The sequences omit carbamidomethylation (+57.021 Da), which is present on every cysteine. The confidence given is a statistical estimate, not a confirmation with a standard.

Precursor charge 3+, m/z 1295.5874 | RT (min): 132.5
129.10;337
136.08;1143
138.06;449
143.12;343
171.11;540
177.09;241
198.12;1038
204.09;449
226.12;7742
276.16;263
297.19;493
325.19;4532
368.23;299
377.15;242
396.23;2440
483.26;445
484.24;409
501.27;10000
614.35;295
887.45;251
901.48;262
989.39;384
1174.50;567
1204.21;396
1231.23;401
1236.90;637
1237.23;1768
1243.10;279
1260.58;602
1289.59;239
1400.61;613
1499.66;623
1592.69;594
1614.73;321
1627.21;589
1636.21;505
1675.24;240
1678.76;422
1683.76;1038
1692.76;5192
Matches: {"GSYSYTNTDGKPETITYFADETGYHAQGESIPQVAS": "very likely"}
Modifications: none
Chemical formula: C170H246N42O63
Calculated monoisotopic mass: 3883.7337 Da
Error: +1.7 ppm
Cleavages seen: 10 of 35
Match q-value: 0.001
Observed mass: 3883.740 Da
Specificity: one end was not made by the enzyme
Stretches of unproven order: G1-D9, G10-K11, P12-E13, T14-I15, T16-Q27, G28-E29, P32-Q33, A35-S36
Marked peaks:
| m/z | ion |
|---|---|
| 136.08 | imm(Y) |
| 143.12 | internal VA-CO |
| 171.11 | internal VA |
| 177.09 | y2 |
| 198.12 | internal PQ-CO |
| 226.12 | internal PQ |
| 276.16 | y3 |
| 325.19 | internal PQV |
| 377.15 | b4-H2O |
| 396.23 | internal PQVA |
| 483.26 | y5-H2O |
| 484.24 | y5-NH3 |
| 501.27 | y5 |
| 614.35 | y6 |
| 887.45 | y9 |
| 989.39 | b9 |
| 1174.50 | b11 |
| 1289.59 | p-H2O³⁺ |
| 1400.61 | b13 |
| 1499.66 | b27²⁺ |
| 1592.69 | b29²⁺ |
| 1614.73 | b15 |
| 1627.21 | b30-H2O²⁺ |
| 1636.21 | b30²⁺ |
| 1683.76 | b31-H2O²⁺ |
| 1692.76 | b31²⁺ |

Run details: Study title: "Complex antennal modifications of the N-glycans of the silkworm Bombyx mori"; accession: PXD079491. The sample under study is from Bombyx mori. Recorded for this sample: extract: HILIC glycopeptide enrichment, trypsin in-solution digest. Proteolysis was carried out with trypsin. Spectra were acquired by HCD fragmentation; the instrument was Q Exactive HF.